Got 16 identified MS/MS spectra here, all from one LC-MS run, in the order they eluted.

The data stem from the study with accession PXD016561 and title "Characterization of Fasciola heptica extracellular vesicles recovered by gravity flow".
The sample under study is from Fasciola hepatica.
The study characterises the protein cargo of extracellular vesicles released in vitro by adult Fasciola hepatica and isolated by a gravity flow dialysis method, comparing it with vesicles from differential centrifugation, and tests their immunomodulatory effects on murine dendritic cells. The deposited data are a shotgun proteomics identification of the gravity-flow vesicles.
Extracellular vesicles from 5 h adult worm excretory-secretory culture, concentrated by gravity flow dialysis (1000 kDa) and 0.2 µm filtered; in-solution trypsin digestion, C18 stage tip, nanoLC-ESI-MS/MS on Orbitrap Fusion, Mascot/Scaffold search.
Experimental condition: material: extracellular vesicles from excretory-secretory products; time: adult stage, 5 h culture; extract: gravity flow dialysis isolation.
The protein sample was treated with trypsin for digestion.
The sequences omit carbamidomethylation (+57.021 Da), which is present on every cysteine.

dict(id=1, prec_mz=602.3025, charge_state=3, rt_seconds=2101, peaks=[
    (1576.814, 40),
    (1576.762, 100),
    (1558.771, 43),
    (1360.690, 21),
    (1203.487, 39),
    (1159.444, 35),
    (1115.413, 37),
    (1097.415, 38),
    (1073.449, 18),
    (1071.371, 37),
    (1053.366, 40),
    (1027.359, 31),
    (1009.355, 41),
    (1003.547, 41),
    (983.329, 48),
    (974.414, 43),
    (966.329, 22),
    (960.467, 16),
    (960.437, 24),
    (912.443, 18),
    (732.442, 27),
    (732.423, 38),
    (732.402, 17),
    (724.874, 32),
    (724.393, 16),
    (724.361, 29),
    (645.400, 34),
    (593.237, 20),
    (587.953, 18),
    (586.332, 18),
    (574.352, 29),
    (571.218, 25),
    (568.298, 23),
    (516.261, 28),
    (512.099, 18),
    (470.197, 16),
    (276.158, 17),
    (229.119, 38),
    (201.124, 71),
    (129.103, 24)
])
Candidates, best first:
1. DLESNDKGDVSAGLKEK (prob. 99%)
Share of listed intensity explained: 42% | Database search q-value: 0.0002 | Residues the ladder does not order: D1-L2, N5-K7, G8-D9, G13-K15, E16-K17
Annotation:
129.103	y1-18
201.124	a2
229.119	b2
276.158	y2
574.352	y5
645.400	y6
724.361	y14^2+
732.423	y7
974.414	b9
1003.547	y10
1360.690	y13
1558.771	y15-18
1576.762	y15

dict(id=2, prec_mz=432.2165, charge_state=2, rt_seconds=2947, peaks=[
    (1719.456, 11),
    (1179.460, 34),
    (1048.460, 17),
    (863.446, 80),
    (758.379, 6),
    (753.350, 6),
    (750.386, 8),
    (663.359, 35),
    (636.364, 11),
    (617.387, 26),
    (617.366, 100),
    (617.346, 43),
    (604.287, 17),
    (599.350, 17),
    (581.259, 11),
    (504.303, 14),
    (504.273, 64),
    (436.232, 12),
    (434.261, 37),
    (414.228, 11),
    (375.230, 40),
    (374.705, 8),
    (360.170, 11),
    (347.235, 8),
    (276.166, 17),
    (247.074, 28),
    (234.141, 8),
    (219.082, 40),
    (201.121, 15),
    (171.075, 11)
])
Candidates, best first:
1. DMLEVTR (prob. 99%)
Share of listed intensity explained: 44% | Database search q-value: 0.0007 | Residues the ladder does not order: T6-R7
Annotation:
201.121	internal VT
219.082	a2
247.074	b2
276.166	y2
374.705	y6^2+
375.230	y3
504.273	y4
599.350	y5-18
617.366	y5

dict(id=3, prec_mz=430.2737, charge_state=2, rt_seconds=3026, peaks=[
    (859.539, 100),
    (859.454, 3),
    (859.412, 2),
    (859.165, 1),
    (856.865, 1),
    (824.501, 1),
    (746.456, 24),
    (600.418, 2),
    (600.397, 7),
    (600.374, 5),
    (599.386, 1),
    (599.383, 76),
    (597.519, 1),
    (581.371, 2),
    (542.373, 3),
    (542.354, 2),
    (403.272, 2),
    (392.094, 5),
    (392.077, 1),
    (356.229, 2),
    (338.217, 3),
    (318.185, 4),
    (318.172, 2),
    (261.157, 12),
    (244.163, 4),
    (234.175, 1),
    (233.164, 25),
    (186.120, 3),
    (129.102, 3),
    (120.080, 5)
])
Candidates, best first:
1. LFGIGKPK (prob. 98%)
Share of listed intensity explained: 60% | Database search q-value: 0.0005 | Residues the ladder does not order: I4-K6, P7-K8
Annotation:
120.080	imm. F
129.102	y1-18
233.164	a2
244.163	y2
261.157	b2
318.185	b3
356.229	internal GIGK
542.373	y5
599.386	y6
746.456	y7
859.539	p

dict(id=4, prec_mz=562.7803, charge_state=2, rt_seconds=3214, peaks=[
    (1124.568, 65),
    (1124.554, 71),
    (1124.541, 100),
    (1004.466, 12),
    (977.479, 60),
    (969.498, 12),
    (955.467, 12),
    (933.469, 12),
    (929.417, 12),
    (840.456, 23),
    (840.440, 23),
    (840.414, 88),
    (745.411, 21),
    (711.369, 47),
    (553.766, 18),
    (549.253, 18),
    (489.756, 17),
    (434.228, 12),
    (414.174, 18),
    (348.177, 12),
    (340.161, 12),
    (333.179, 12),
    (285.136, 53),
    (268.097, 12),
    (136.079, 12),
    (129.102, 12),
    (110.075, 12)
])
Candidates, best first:
1. FHEYLPYR (prob. 90%)
Share of listed intensity explained: 50% | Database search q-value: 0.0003 | Residues the ladder does not order: Y4-R8
Annotation:
285.136	b2
414.174	b3
553.766	p-18^2+
711.369	y5
840.414	y6
977.479	y7
1124.541	p

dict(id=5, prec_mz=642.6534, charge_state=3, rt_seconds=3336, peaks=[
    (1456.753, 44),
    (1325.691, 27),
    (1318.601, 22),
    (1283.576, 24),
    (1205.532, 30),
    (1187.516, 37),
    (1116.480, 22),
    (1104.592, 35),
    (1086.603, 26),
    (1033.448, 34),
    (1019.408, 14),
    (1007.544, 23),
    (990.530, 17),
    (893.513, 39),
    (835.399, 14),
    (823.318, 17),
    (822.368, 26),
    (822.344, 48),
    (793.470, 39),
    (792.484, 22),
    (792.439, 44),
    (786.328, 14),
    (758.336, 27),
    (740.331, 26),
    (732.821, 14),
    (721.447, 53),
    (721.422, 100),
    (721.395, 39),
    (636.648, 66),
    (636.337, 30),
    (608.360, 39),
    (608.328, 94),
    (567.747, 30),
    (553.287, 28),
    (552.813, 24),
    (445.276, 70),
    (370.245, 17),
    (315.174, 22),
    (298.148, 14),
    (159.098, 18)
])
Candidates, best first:
1. WKSEM(ox)GSPNTALYGQIK (prob. 90%)
Share of listed intensity explained: 49% | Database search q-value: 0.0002 | Residues the ladder does not order: W1-S7, G14-K17
Annotation:
370.245	y3-18
445.276	y4
552.813	y10^2+
567.747	b10^2+
636.648	p-18^3+
721.422	y6
732.821	b13-17^2+
822.344	b7
893.513	y8
990.530	y9-17
1007.544	y9
1033.448	b9
1086.603	y10-18
1104.592	y10
1116.480	b10-18
1187.516	b11-18
1205.532	b11
1318.601	b12

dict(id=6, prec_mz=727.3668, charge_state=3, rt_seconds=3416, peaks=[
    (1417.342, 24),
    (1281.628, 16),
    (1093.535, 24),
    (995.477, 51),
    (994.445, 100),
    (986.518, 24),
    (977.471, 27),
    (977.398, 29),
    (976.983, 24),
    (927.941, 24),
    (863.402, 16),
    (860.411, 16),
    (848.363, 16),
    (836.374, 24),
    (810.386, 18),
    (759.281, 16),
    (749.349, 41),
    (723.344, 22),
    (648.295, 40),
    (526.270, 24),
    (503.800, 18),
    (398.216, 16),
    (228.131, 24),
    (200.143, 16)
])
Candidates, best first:
1. NIVKDSIESTVGTSTYSHNK (prob. 90%)
Share of listed intensity explained: 50% | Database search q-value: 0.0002 | Residues the ladder does not order: N1-I2, V3-K4, D5-E8, G12-T13, T15-S17, H18-K20
Annotation:
200.143	a2
228.131	b2
398.216	y3
749.349	y6
836.374	y7
863.402	y16^2+
976.983	y18^2+
986.518	b9
994.445	y9
1093.535	y10
1281.628	y12

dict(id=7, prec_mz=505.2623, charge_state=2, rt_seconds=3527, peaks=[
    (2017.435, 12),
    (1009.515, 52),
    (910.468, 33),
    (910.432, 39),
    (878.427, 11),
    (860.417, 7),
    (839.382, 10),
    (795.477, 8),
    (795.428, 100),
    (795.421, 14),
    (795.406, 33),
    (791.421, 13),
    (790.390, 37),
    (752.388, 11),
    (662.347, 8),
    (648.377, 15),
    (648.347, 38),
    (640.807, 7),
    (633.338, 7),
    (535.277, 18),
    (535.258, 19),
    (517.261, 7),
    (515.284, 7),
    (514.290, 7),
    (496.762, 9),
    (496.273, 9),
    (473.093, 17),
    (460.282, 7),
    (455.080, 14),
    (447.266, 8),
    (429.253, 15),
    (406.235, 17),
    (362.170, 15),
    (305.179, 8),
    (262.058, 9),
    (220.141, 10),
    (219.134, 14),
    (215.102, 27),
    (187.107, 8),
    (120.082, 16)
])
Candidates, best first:
1. VDFLETSAK (prob. 99%)
Share of listed intensity explained: 47% | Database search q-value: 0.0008 | Residues the ladder does not order: S7-K9
Annotation:
120.082	imm. F
187.107	a2
215.102	b2
305.179	y3
362.170	b3
406.235	y4
517.261	y5-18
535.277	y5
648.347	y6
795.428	y7
910.468	y8
1009.515	p

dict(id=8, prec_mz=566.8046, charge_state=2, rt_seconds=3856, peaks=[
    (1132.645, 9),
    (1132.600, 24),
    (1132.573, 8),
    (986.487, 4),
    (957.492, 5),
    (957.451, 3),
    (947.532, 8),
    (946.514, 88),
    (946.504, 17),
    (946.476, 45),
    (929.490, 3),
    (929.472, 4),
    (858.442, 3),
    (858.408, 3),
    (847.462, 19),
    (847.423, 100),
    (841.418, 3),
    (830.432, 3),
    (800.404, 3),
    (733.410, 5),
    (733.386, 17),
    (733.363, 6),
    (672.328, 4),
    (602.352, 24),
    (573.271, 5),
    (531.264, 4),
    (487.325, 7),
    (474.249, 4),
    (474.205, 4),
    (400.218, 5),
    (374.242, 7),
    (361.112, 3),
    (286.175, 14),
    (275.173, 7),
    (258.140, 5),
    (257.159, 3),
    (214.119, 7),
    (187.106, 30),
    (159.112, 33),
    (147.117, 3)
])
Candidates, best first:
1. SVVNMDLVQK (prob. 99%)
Share of listed intensity explained: 58% | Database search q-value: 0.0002 | Residues the ladder does not order: S1-V2
Annotation:
159.112	a2
187.106	b2
214.119	internal VN
258.140	y2-17
275.173	y2
286.175	b3
374.242	y3
400.218	b4
474.205	internal NMDL
487.325	y4
531.264	b5
602.352	y5
733.386	y6
841.418	b8-17
847.423	y7
858.442	b8
929.472	y8-17
946.504	y8
986.487	b9
1132.600	p

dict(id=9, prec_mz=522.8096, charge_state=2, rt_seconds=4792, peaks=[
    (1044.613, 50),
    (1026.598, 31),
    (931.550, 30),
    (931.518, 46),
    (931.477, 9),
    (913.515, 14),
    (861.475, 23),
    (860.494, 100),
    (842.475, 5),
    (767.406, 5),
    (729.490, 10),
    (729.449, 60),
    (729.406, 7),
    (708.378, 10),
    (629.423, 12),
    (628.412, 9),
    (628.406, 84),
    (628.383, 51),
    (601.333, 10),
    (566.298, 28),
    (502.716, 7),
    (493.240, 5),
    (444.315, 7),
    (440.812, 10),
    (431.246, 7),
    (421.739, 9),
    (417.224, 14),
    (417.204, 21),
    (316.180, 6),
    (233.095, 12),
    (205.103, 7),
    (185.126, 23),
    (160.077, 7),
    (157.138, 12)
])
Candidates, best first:
1. LAMTPSLALK (prob. 99%)
Share of listed intensity explained: 58% | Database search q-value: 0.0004 | Residues the ladder does not order: P5-S6, L7-K10
Annotation:
185.126	b2
233.095	internal MT
417.224	b4
421.739	y8-18^2+
444.315	y4
628.406	y6
729.449	y7
767.406	b8-18
842.475	y8-18
860.494	y8
913.515	y9-18
931.518	y9
1044.613	p

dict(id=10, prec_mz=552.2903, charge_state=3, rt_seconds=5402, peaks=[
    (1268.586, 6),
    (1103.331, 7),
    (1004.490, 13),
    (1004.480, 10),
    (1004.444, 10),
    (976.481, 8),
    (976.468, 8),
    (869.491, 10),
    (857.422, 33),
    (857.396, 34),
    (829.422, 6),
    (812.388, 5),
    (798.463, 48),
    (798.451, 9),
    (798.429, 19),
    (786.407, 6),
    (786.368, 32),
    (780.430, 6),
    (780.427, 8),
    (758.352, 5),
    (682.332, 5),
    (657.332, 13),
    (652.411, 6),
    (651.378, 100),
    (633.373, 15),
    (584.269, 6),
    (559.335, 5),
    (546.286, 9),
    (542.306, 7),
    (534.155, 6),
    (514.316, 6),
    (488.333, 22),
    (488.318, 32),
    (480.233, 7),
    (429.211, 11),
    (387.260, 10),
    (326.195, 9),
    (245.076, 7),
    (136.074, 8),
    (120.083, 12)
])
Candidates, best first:
1. TRQGVDEAFYTLVR (prob. 99%)
Share of listed intensity explained: 60% | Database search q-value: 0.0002 | Residues the ladder does not order: T1-V5, L12-R14
Annotation:
120.083	imm. F
136.074	imm. Y
245.076	internal DE
326.195	y5^2+
429.211	b8^2+
488.318	y4
542.306	b5
546.286	p-18^3+
584.269	b10^2+
633.373	y5-18
651.378	y5
657.332	b6
682.332	b12-18^2+
780.430	y6-18
786.368	b7
798.451	y6
857.422	b8
869.491	y7
976.481	a9
1004.480	b9
1268.586	b11

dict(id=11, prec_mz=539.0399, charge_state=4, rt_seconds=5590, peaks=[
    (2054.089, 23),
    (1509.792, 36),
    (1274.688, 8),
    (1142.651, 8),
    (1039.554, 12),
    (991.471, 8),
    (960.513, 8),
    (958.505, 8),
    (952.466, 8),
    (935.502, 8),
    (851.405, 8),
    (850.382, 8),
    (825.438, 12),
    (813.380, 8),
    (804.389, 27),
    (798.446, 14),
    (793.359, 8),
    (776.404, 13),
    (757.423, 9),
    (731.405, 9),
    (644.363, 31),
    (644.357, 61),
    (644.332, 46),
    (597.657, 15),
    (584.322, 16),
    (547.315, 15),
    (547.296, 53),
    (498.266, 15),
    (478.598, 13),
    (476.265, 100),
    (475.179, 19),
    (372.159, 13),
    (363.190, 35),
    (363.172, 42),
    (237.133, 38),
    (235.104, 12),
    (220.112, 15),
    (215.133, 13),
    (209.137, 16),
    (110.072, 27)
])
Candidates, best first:
1. VHAYIISHLKSEMPALMGR (prob. 90%)
Share of listed intensity explained: 49% | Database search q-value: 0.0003 | Residues the ladder does not order: A3-I5, I6-K10, S11-M13, M17-R19
Annotation:
110.072	imm. H
209.137	a2
237.133	b2
476.265	y4
547.296	y5
584.322	b5
597.657	b16^3+
644.357	y6
776.404	y14-18^2+
991.471	y9
1509.792	b13
2054.089	y18

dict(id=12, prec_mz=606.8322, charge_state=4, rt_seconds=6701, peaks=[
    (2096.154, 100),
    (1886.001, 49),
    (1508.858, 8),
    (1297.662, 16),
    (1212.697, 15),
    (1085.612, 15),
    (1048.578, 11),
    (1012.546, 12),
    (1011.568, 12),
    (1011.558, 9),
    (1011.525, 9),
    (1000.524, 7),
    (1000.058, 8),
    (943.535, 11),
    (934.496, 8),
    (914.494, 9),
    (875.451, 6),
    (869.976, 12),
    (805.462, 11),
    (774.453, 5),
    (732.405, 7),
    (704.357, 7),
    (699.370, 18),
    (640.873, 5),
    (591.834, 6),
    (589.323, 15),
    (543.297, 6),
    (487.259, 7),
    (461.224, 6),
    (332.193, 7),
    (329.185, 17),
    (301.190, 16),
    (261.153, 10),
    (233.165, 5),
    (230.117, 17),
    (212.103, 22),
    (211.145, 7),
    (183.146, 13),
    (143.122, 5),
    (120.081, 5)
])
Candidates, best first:
1. ASAVPIFETIDRIPPIDKEAGGK (prob. 99%)
Share of listed intensity explained: 68% | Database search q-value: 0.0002 | Residues the ladder does not order: A1-A3, I10-D11, R12-I13, P15-I16, K18-E19, G21-K23
Annotation:
120.081	imm. F
211.145	internal PI
212.103	b3-18
230.117	b3
261.153	y3
301.190	a4
329.185	b4
332.193	y4
487.259	internal PIFE
589.323	y6
640.873	y12^2+
704.357	y7
732.405	y20^3+
805.462	y15^2+
869.976	y16^2+
914.494	y9
934.496	y17-18^2+
1000.058	y18^2+
1011.558	y10
1048.578	y19^2+
1508.858	y14
1886.001	y17
2096.154	y19

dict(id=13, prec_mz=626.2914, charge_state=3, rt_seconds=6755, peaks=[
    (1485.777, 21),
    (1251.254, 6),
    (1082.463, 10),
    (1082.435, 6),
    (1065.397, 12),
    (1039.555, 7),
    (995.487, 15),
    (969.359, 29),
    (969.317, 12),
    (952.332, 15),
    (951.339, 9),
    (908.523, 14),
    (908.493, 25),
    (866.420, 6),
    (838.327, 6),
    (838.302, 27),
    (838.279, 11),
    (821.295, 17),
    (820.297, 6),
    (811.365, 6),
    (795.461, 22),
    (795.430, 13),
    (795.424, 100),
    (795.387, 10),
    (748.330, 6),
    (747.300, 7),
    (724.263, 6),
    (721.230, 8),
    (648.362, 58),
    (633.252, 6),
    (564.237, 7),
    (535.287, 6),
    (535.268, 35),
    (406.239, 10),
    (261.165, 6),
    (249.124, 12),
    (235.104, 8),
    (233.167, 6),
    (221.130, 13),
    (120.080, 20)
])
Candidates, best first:
1. TFADECNMLFLETSAK (prob. 90%)
Share of listed intensity explained: 66% | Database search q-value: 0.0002 | Residues the ladder does not order: T1-F2, A3-E5, T13-K16
Annotation:
120.080	imm. F
221.130	a2
249.124	b2
406.239	y4
535.268	y5
564.237	b5
648.362	y6
724.263	b6
795.424	y7
820.297	b7-18
821.295	b7-17
838.302	b7
908.523	y8
951.339	b8-18
952.332	b8-17
969.359	b8
1039.555	y9
1065.397	b9-17
1082.435	b9

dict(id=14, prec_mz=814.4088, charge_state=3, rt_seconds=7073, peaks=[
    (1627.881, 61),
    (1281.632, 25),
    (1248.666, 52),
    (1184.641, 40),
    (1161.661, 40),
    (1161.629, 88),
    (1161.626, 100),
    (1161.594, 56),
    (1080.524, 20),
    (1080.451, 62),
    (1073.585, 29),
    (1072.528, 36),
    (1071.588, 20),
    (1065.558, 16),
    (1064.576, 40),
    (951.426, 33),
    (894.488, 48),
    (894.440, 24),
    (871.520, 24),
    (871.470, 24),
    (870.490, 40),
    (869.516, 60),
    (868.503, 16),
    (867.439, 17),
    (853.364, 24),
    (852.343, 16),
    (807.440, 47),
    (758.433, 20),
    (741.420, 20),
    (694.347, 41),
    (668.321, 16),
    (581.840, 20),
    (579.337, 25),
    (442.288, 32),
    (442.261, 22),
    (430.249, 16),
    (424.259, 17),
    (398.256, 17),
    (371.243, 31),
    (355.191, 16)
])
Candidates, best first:
1. YLTGCAADVELSPGLSIDQYLR (prob. 90%)
Share of listed intensity explained: 29% | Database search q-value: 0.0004 | Residues the ladder does not order: Y1-D8, G14-S16, D18-R22
Annotation:
694.347	y5
807.440	y6
852.343	b8
951.426	b9
1064.576	y9
1080.451	b10
1161.626	y10
1248.666	y11

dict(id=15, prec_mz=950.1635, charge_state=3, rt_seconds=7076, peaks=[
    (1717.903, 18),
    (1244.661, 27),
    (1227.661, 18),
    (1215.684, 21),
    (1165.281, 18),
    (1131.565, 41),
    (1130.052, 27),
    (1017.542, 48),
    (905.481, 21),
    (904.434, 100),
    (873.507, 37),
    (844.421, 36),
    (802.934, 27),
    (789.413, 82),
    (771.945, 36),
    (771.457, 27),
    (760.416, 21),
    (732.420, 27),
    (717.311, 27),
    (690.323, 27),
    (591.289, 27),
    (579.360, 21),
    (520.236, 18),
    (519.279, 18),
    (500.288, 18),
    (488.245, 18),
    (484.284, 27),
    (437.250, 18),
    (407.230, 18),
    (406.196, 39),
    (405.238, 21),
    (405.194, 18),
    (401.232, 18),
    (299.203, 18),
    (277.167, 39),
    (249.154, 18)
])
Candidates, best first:
1. IYELAGLLKPTM(ox)EEINLDVVADETR (prob. 90%)
Share of listed intensity explained: 41% | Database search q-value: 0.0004 | Residues the ladder does not order: I1-E3, A5-L7, K9-E14, N16-L17, V19-A21, D22-R25
Annotation:
406.196	b3
519.279	b4
520.236	y4
717.311	internal PTM(ox)EEI
760.416	b7
789.413	y7
873.507	b8
904.434	y8
1131.565	y10
1244.661	y11
1717.903	b15

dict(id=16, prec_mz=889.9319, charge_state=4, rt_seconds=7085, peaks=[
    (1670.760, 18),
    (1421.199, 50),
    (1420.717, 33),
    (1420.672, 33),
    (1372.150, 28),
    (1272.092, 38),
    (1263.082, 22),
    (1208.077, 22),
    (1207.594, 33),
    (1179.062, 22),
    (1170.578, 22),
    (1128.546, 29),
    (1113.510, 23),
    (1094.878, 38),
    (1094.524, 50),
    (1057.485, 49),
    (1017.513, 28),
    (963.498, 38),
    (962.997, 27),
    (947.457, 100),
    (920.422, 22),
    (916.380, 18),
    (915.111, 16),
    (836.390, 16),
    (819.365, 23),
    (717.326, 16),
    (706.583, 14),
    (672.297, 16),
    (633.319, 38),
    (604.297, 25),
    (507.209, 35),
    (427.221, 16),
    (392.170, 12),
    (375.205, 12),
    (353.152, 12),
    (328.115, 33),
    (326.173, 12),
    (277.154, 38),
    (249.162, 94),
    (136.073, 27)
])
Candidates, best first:
1. YIDDPLPSIEGTTDDERVEQILHTADEEISR (prob. 90%)
Share of listed intensity explained: 67% | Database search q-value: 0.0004 | Residues the ladder does not order: Y1-I2, P5-L6, S8-I9, T13-D15, E16-I21, T24-D26, E27-R31
Annotation:
136.073	imm. Y
249.162	a2
277.154	b2
326.173	internal DPL
328.115	internal DDP
427.221	internal PSIE
507.209	b4
633.319	y5
915.111	y24^3+
920.422	y8
947.457	y25^3+
962.997	y16^2+
963.498	y16^2+ iso1
1017.513	y27^3+
1057.485	y9
1128.546	y19^2+
1170.578	y10
1179.062	y20^2+
1207.594	y21^2+
1263.082	y22-18^2+
1272.092	y22^2+
1372.150	y24^2+
1420.672	y25^2+